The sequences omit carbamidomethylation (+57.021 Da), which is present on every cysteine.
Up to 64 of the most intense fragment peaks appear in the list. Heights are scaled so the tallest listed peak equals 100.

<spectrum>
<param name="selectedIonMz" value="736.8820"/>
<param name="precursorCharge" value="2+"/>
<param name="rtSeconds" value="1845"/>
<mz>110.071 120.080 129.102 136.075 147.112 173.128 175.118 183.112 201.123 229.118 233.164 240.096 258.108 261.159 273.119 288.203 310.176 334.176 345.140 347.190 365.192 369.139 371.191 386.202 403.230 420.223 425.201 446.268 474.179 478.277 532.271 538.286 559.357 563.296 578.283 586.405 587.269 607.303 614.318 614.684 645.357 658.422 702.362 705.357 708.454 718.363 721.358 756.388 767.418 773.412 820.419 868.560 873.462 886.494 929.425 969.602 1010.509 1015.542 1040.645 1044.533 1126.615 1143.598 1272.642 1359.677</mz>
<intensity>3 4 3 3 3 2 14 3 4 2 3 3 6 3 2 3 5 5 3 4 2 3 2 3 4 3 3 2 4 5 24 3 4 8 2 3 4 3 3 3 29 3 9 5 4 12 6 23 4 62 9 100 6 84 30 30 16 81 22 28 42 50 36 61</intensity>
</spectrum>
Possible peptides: {"ISEQEIQIELDR": 0.99}
Mods: none
Molecular formula: C62H105N17O24
Theoretical neutral mass: 1471.7518 Da
Precursor mass error: -1.6 ppm
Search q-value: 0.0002
Annotated peaks:
173.128,a2
175.118,y1
183.112,b2-H2O
201.123,b2
229.118,int. LD
240.096,int. EQ-H2O
258.108,int. EQ
273.119,y2-NH3
345.140,int. SEQ
371.191,int. QEI
386.202,y3-NH3
403.230,y3
474.179,int. SEQE
532.271,y4
563.296,y9-H2O^2+
587.269,b5
645.357,y5
756.388,y6-NH3
773.412,y6
886.494,y7
1015.542,y8
1143.598,y9
1272.642,y10
1359.677,y11

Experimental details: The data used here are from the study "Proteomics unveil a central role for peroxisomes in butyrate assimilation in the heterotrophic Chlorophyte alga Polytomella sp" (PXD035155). The sample material stems from Polytomella sp. SAG 198.80. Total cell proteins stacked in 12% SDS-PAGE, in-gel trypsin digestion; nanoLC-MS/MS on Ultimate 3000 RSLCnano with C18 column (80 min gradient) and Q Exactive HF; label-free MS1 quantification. Sample details: strain: SAG 198.80; material: cells; medium: HBP medium with butyrate (1 gC/L); time: exponential growth phase. The proteins underwent trypsin digestion. Data were collected on Q Exactive HF.